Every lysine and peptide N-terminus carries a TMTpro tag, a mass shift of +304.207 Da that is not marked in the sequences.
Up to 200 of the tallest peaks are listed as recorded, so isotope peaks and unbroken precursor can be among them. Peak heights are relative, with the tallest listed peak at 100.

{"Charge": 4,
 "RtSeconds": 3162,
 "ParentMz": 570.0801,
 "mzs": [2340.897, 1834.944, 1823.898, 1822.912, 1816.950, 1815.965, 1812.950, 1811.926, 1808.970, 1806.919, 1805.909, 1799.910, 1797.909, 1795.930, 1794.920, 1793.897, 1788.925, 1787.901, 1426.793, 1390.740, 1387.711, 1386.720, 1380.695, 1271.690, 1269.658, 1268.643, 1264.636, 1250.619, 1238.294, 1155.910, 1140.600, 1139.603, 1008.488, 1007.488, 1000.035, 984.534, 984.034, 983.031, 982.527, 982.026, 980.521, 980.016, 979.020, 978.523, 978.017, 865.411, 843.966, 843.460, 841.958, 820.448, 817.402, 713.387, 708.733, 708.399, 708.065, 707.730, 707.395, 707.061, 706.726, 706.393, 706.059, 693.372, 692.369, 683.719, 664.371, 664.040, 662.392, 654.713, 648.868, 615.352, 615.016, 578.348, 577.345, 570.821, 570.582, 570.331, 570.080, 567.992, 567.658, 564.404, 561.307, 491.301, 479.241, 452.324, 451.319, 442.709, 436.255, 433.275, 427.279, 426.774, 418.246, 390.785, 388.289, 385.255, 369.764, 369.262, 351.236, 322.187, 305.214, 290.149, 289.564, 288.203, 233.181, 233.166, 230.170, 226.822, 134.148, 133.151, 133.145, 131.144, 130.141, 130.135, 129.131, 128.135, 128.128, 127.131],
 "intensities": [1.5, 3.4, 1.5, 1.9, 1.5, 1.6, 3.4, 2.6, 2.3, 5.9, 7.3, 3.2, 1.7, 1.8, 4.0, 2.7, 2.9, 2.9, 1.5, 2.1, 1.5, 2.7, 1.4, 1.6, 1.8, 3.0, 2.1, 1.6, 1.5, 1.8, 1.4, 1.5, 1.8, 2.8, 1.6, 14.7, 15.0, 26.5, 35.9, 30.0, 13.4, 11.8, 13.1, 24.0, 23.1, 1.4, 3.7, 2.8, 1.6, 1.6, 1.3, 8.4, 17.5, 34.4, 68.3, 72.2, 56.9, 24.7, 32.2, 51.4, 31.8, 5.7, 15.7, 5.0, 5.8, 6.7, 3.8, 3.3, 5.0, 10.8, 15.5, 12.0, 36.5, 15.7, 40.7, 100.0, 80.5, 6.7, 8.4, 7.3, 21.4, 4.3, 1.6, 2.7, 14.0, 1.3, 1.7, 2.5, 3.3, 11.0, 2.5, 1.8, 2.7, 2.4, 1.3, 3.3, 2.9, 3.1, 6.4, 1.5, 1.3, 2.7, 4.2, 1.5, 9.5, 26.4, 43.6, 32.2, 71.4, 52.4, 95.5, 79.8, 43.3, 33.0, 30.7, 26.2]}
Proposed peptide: KDEGKDDAAFLR
Est. probability: 98%
Chemical formula: C82[13C]21H168N20[15N]6O30
Precursor error: -1.5 ppm
Matched intensity: 52%
Backbone bonds with an ion: 7 of 11
Measured neutral mass: 2276.291 Da
Residues the ladder does not order: G4-D6, L11-R12
Ion assignments:
- reporter, 127.13
- reporter, 128.13
- reporter, 128.14
- reporter, 129.13
- reporter, 130.14
- reporter, 130.14
- reporter, 131.14
- reporter, 133.15
- reporter, 133.15
- reporter, 134.15
- y2, 288.20
- int AAF, 290.15
- whole tag, 305.21
- b1 2+, 369.26
- b1 2+ isotope, 369.76
- y3-NH3, 418.25
- b2 2+, 426.77
- b2 2+ isotope, 427.28
- b3 2+, 491.30
- b7 3+, 567.66
- b7 3+ isotope, 567.99
- prec 4+, 570.08
- prec 4+ isotope, 570.33
- prec 4+ 2nd isotope, 570.58
- y5, 577.35
- y5 isotope, 578.35
- b9 3+, 615.02
- b9 3+ isotope, 615.35
- y9 2+, 648.87
- b10 3+, 664.04
- b10 3+ isotope, 664.37
- y6, 692.37
- y6 isotope, 693.37
- y10 2+, 713.39

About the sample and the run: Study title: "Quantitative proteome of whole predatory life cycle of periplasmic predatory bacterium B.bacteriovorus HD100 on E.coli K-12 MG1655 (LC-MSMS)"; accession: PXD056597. The sample was obtained from Bdellovibrio bacteriovorus HD100. Conditions of this sample: strain: HD100 and K-12 MG1655; material: cell pellet; genotype: wild type; medium: Ca/HEPES buffer. Digest: trypsin. The mass spectrometer was Orbitrap Fusion Lumos.